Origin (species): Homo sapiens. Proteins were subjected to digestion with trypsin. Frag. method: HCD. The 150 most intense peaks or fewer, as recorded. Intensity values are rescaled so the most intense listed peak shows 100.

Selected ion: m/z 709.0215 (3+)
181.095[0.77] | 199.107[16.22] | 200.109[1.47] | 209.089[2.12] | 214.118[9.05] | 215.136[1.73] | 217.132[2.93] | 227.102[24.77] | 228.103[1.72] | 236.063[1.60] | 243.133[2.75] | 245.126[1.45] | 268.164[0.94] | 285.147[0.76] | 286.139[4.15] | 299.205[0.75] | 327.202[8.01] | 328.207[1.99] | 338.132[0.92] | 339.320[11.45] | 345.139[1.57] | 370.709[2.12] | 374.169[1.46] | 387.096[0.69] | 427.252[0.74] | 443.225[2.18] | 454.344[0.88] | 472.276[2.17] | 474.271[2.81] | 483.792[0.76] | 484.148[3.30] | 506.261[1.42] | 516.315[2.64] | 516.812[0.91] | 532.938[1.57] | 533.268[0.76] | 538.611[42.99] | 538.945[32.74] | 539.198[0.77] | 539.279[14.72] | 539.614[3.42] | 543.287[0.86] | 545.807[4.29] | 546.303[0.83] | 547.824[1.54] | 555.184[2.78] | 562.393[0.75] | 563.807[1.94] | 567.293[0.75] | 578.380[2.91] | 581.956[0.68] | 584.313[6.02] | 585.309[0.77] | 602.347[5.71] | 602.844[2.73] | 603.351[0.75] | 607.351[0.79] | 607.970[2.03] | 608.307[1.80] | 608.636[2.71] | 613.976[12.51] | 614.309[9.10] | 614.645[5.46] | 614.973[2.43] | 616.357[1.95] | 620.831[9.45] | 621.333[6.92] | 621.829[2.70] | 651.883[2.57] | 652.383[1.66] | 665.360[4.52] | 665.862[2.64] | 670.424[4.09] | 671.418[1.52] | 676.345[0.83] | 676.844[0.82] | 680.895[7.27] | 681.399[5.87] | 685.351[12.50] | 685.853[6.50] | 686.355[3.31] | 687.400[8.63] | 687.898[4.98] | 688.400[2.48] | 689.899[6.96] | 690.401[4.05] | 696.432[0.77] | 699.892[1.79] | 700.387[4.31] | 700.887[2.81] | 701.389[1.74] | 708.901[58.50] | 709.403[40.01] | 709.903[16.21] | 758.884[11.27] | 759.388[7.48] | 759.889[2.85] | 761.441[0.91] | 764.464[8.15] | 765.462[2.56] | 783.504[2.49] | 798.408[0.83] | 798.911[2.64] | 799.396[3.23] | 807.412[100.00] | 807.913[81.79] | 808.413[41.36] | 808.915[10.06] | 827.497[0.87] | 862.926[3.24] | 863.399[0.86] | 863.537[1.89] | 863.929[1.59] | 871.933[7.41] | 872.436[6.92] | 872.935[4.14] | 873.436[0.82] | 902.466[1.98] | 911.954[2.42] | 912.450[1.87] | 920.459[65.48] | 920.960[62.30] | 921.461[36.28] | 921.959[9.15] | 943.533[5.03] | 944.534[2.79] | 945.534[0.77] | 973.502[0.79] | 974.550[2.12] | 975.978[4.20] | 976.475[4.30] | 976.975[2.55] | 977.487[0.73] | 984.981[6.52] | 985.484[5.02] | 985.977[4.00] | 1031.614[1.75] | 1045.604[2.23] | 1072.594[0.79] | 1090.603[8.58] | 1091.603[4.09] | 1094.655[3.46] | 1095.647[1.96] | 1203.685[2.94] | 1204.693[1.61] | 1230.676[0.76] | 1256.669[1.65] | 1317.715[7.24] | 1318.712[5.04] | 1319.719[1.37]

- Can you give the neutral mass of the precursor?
  M = (m/z − 1.00728) × 3 = 2124.043 Da.

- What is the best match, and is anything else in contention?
  (carb)-IEPEPFENC(cam)LLRPGSPAR
Confidence in the match: high, 99%
Next best: nothing close

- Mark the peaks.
  199.11: int(EP-CO), 200.11: int(EP-CO) iso1, 209.09: int(EP-H2O), 217.13: int(PF-CO), 227.10: int(EP), 228.10: int(EP) iso1, 245.13: int(PF), 286.14: b_2+, 370.71: y_7++, 374.17: int(EPF), 427.25: y_8++, 483.79: y_9++, 563.81: y_10++, 567.29: y_6-NH3+, 584.31: y_6+, 613.98: y_16+++, 614.31: y_16+++ iso1, 614.65: y_16+++ iso2, 614.97: y_16+++ iso3, 620.83: y_11++, 621.33: y_11++ iso1, 621.83: y_11++ iso2, 676.35: y_12-H2O++, 676.84: y_12-H2O++ iso1, 685.35: y_12++, 685.85: y_12++ iso1, 686.36: y_12++ iso2, 758.88: y_13++, 759.39: y_13++ iso1, 759.89: y_13++ iso2, 798.41: y_14-H2O++, 807.41: y_14++, 807.91: y_14++ iso1, 808.41: y_14++ iso2, 808.92: y_14++ iso3, 862.93: y_15-H2O++, 871.93: y_15++, 872.44: y_15++ iso1, 872.94: y_15++ iso2, 873.44: y_15++ iso3, 911.95: y_16-NH3++, 912.45: y_16-NH3++ iso1, 920.46: y_16++, 920.96: y_16++ iso1, 921.46: y_16++ iso2, 921.96: y_16++ iso3, 975.98: b_17++, 976.48: b_17++ iso1, 976.98: b_17++ iso2, 984.98: y_17++, 985.48: y_17++ iso1